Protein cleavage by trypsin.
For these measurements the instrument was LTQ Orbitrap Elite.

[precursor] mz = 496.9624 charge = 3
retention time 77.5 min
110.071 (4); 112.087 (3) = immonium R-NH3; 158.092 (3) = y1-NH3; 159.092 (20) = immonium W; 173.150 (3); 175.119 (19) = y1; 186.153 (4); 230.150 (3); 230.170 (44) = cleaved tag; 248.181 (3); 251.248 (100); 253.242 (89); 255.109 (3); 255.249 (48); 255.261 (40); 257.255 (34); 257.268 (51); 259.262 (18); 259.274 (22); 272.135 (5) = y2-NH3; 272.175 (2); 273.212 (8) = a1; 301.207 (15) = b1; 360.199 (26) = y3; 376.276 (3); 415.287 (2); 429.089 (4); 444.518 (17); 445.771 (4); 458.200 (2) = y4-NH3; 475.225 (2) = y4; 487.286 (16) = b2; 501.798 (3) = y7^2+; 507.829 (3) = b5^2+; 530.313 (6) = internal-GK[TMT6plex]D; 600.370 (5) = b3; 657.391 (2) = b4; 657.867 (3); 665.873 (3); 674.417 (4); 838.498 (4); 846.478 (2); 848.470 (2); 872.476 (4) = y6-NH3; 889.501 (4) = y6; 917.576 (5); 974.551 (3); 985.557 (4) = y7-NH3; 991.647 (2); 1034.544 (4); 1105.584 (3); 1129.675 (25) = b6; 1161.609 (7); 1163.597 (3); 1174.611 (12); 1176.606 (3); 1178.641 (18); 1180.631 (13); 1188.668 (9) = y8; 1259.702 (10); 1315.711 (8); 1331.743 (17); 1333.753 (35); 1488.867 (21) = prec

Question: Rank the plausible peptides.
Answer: [TMT6plex]-AWLGK[TMT6plex]DANR (high, 99%)

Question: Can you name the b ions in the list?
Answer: b1, b2, b3, b4, b5 and b6.

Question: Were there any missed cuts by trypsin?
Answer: The missed-cleavage count is 1, with no cut after K5.

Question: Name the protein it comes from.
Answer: Fructose-bisphosphate aldolase (A0A3Q2EIU3), residues 314 to 322; the same sequence is also encoded elsewhere (other genes: 1).